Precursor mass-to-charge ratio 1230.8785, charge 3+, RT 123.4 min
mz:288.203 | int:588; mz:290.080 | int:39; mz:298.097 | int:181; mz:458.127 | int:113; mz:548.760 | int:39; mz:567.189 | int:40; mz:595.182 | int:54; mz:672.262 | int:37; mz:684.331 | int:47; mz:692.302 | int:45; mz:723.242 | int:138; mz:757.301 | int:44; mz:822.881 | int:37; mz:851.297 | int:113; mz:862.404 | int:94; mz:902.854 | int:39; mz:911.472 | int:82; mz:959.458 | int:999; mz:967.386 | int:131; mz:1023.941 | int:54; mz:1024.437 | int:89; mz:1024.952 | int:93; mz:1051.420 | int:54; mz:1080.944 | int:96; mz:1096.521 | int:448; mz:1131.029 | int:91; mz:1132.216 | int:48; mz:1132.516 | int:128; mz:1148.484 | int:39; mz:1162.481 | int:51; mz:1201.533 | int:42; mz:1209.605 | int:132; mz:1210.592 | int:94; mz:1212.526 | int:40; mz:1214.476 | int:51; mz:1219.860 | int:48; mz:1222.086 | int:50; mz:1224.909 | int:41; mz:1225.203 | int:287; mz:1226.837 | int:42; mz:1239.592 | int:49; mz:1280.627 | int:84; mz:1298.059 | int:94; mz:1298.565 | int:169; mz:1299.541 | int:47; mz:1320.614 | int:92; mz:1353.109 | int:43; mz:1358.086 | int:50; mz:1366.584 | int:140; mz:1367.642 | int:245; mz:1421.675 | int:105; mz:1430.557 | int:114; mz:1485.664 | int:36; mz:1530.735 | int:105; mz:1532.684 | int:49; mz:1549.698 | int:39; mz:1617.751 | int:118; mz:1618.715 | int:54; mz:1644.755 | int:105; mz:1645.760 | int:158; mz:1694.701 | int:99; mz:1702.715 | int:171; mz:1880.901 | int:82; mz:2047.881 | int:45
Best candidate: C[Carbamidomethyl]HC[Carbamidomethyl]HQQSLYTDTIC[Carbamidomethyl]EINYSAIHPGLC[Carbamidomethyl]EDLR [99%]
Elemental formula: C154H236N46O52S4; Monoisotopic mass: 3689.6120 Da; Explained intensity: 73%; Bond coverage: 20 of 29; Neutral mass: 3689.614 Da; Stretches of unproven order: C1-H2, S7-L8, T10-D11, T12-C14, G24-L25, C26-D28, L29-R30
Assigned peaks:
ion	m/z
y2	288.203
internal C[Carbamidomethyl]E	290.080
b2	298.097
b3	458.127
y9^2+	548.760
a4	567.189
b4	595.182
internal PGLC[Carbamidomethyl]ED	672.262
y12^2+	684.331
y5	692.302
b5	723.242
b12-H2O^2+	757.301
y14^2+	822.881
b6	851.297
y7	862.404
b14^2+	902.854
y8	959.458
b15^2+	967.386
b16^2+	1023.941
b16^2+ 13C	1024.437
b8	1051.420
b17^2+	1080.944
y9	1096.521
y19^2+	1131.029
b18^2+	1162.481
y10	1209.605
b9	1214.476
p-NH3^3+	1225.203
y11	1280.627
b21^2+	1298.059
b21^2+ 13C	1298.565
y22^2+	1320.614
b22-NH3^2+	1358.086
b22^2+	1366.584
b11	1430.557
y13	1530.735
y14	1644.755
y14 13C	1645.760

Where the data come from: Origin (species): Homo sapiens. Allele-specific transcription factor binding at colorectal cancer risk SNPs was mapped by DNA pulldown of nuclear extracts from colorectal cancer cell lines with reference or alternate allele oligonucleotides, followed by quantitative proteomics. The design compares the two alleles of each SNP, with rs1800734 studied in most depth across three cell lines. Experimental condition: strain: LoVo. The protein sample was treated with trypsin for digestion. The data were collected using HCD fragmentation.